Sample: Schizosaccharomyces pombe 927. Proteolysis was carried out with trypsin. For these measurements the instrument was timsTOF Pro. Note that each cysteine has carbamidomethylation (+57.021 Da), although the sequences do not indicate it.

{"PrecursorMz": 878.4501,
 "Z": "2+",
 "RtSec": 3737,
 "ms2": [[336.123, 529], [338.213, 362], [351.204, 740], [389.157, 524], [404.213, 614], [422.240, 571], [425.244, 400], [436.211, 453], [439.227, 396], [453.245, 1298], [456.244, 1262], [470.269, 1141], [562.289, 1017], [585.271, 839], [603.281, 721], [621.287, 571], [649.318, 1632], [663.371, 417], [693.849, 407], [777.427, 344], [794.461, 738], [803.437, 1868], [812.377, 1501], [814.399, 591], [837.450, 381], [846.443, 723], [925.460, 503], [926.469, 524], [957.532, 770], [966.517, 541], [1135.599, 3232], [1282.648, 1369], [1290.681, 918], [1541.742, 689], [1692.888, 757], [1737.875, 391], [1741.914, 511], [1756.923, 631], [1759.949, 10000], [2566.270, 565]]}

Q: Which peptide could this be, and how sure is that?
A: TLASTM[Oxidation]PIIYSASDAAK
Assignment confidence: 99%

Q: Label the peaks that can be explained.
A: int. STM[Oxidation] 336.123 | y4 404.213 | b5-H2O 456.244 | y6 562.289 | b6-H2O 603.281 | b6 621.287 | y7 649.318 | y8 812.377 | prec-CH4SO^2+ 846.443 | y9 925.460 | y9 iso1 926.469 | y11 1135.599 | y12 1282.648 | y15 1541.742

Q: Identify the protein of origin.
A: Uncharacterized protein C594.04c (SPCC594.04c, O74507), residues 2 to 18.

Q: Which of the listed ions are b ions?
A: b6.

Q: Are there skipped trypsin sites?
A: It has none.

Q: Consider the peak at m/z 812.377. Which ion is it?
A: The annotation at m/z 812.377 is y8, which stands for the last 8 residues (YSASDAAK), charge 1+.